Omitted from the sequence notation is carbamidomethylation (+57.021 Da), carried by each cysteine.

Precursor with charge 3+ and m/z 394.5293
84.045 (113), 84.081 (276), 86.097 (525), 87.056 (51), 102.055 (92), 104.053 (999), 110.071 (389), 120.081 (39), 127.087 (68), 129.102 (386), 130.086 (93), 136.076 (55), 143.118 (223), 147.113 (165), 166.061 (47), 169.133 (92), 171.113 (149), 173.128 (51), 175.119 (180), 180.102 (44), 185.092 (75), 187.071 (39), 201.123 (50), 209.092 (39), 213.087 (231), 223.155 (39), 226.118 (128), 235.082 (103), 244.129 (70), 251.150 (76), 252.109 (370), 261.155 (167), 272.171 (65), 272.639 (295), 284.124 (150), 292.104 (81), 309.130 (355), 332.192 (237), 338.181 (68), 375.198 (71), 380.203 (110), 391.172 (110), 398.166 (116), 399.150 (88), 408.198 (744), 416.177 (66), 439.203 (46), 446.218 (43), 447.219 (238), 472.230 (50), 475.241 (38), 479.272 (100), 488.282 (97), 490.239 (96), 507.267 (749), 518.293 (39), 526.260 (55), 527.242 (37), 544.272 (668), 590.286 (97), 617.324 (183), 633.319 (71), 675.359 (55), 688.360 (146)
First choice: NHGVVMPDANK - 99%
Monoisotopic mass: 1180.5659 Da; Share of listed intensity explained: 70%; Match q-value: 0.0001; Protein match: Methylmalonate-semialdehyde/malonate-semialdehyde dehydrogenase [acylating], mitochondrial (ALDH6A1, A0A671UE45); Precursor neutral mass: 1180.566 Da
Ion assignments: 84.081 [K-NH3 immonium], 87.056 [a(1)], 104.053 [M immonium], 110.071 [H immonium], 129.102 [y(1)-H2O], 130.086 [y(1)-NH3], 147.113 [y(1)], 185.092 [internal PD-CO], 187.071 [internal DA], 213.087 [internal PD], 235.082 [b(2)-NH3], 244.129 [y(2)-NH3], 252.109 [b(2)], 261.155 [y(2)], 272.639 [y(5)++], 284.124 [internal PDA], 292.104 [b(3)-NH3], 309.130 [b(3)], 332.192 [y(3)], 380.203 [a(4)], 391.172 [b(4)-NH3], 398.166 [internal PDAN], 408.198 [b(4)], 447.219 [y(4)], 479.272 [a(5)], 490.239 [b(5)-NH3], 507.267 [b(5)], 526.260 [y(5)-H2O], 527.242 [y(5)-NH3], 544.272 [y(5)]

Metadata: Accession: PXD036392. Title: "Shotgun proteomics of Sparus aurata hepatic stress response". Material from Sparus aurata was analysed. Sample conditions: material: liver; trial: overcrowding; time: 54 days. The proteins were cleaved with trypsin. Instrument of acquisition: Q Exactive.